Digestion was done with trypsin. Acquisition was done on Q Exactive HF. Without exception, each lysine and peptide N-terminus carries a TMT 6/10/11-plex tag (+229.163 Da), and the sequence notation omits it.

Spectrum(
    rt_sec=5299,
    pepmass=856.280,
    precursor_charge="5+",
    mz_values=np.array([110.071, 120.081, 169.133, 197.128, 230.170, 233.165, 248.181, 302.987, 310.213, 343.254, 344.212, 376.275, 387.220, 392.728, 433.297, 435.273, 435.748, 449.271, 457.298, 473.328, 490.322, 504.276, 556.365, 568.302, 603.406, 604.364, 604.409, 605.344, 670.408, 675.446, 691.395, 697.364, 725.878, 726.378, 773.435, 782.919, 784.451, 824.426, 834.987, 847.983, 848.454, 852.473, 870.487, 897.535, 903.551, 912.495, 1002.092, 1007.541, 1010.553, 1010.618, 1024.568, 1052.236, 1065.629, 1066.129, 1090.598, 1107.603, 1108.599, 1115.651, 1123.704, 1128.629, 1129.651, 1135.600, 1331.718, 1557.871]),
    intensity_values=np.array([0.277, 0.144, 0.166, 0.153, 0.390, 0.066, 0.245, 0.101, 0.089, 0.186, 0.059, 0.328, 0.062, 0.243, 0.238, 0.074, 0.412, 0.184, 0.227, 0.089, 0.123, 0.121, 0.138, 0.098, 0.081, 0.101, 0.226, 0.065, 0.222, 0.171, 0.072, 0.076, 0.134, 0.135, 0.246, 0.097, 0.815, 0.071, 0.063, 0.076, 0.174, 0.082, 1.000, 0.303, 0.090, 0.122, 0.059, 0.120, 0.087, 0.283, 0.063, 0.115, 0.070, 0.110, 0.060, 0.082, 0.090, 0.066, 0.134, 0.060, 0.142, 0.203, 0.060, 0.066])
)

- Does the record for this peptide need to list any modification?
  No modification to report.

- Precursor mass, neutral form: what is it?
  Computed: 4276.364 Da. Method: (m/z − 1.00728) × 5.

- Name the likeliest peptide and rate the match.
  1) LGGVNNILLPQGRPPVFQQPVIFLGADVTHPPAGDGK | almost certain, 99%

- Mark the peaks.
  - imm. H, 110.071
- imm. F, 120.081
- PV-CO internal, 169.133
- PV internal, 197.128
- cleaved tag, 230.170
- PVI internal, 310.213
- b1+, 343.254
- y1+, 376.275
- y6++, 387.220
- y2+, 433.297
- y7++, 435.748
- b3+, 457.298
- y8++, 504.276
- b4+, 556.365
- y4+, 605.344
- b5+, 670.408
- y12++, 697.364
- y13++, 725.878
- y13++ isotope, 726.378
- y6+, 773.435
- b6+, 784.451
- y7-H2O+, 852.473
- y7+, 870.487
- b7+, 897.535
- y16++, 912.495
- y8+, 1007.541
- y18++, 1010.553
- b8+, 1010.618
- y28+++, 1052.236
- b18++, 1065.629
- b18++ isotope, 1066.129
- y9+, 1108.599
- b9+, 1123.704
- b19++, 1129.651

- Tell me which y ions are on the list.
  y1, y2, y4, y6, y7, y8, y9, y12, y13, y16, y18 and y28.

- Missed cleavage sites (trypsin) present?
  Count: 0.